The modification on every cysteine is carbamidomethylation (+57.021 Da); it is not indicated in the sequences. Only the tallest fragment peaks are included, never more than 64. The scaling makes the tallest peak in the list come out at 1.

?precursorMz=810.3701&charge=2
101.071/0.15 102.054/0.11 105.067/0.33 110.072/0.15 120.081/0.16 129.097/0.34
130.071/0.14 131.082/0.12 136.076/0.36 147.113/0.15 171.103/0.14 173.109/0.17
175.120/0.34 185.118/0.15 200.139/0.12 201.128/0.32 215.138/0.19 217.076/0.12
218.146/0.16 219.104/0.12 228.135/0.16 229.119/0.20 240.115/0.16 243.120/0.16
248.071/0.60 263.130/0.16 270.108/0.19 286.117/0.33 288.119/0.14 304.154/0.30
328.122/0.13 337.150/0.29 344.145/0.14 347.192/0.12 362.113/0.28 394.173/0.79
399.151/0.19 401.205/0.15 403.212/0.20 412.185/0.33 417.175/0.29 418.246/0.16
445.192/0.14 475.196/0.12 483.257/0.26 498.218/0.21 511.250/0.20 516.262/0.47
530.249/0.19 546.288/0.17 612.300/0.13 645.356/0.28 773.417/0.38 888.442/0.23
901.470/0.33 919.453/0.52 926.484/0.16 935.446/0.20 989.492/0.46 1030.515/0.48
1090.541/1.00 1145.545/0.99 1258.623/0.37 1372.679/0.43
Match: SCNLDEQQELVER 99%
Mass error: -0.0 ppm
Matched intensity: 29%
Backbone bonds with an ion: 8 of 12
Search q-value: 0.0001
From protein: Receptor-type tyrosine-protein phosphatase C (PTPRC, P08575)
Taxon: Homo sapiens
Residues whose order the peaks leave open: S1-C2, E9-E12
Interpreted peaks: 175.120 (y1) | 645.356 (y5) | 773.417 (y6) | 901.470 (y7) | 1030.515 (y8) | 1145.545 (y9) | 1258.623 (y10) | 1372.679 (y11) | 248.071 (b2) | 362.113 (b3) | 475.196 (b4) | 101.071 (imm(Q)) | 102.054 (imm(E))

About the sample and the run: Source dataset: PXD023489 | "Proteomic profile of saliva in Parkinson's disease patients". This one is from Homo sapiens. Recorded for this sample: material: saliva. Digestion of the proteins employed trypsin. Mass spectrometer: Q Exactive.